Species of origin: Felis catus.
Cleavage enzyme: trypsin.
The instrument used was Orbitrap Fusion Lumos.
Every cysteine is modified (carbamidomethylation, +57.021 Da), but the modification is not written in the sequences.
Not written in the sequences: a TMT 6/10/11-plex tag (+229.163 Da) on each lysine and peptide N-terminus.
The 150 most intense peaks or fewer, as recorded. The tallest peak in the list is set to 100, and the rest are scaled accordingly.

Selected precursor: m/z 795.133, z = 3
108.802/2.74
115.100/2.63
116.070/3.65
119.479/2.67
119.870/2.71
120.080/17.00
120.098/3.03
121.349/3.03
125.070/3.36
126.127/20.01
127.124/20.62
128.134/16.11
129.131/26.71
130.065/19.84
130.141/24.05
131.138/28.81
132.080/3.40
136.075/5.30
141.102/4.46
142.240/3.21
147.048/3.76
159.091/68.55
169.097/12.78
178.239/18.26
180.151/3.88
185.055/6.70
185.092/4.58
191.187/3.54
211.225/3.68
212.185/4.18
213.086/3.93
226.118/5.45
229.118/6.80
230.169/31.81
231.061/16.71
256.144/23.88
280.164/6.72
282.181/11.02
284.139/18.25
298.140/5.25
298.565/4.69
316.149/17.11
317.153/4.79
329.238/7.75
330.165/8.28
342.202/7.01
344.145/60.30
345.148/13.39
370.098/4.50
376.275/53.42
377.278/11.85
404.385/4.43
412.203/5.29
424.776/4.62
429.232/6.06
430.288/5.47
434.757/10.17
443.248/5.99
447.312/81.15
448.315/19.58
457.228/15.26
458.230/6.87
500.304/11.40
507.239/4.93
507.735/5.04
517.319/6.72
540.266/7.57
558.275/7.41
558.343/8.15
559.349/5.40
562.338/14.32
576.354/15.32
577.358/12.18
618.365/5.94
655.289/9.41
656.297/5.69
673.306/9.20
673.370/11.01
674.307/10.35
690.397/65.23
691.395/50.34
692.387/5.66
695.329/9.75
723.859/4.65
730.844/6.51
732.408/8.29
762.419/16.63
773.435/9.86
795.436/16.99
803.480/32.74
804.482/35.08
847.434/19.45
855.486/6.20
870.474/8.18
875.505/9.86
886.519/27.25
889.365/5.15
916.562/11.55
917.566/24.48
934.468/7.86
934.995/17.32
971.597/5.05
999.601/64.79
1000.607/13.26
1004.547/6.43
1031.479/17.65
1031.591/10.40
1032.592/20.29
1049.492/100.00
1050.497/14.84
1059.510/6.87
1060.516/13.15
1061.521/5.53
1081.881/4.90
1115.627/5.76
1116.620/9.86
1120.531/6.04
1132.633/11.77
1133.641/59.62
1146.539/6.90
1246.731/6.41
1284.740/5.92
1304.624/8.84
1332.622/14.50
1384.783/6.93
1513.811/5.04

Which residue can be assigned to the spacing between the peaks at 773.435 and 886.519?
Difference 113.084, in line with leucine or isoleucine (L/I) (residue mass 113.084).

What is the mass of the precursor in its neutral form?
2382.377 Da, found by subtracting 1.00728 from the m/z and multiplying the difference by 3.

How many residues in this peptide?
Peptide length = 18 residues.

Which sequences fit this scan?
QLSQSLLPAIVELAEDAK
How sure: 99%

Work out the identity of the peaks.
447.312 y2 | 999.601 b7 | 376.275 y1 | 230.169 whole tag | 131.138 reporter | 886.519 b6 | 129.131 reporter | 130.141 reporter | 127.124 reporter | 126.127 reporter | 448.315 y2 iso1 | 762.419 y5 | 128.134 reporter | 562.338 y3 | 1000.607 b7 iso1 | 377.278 y1 iso1 | 282.181 int. LPA | 673.370 y4-H2O | 773.435 b5 | 875.505 y6 | 558.343 b3 | 342.202 int. IVE | 1384.783 y11 | 1004.547 y7 | 430.288 y2-NH3 | 559.349 b3 iso1

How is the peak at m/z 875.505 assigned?
It is y6 at m/z 875.505: the last 6 residues (LAEDAK), charge 1+.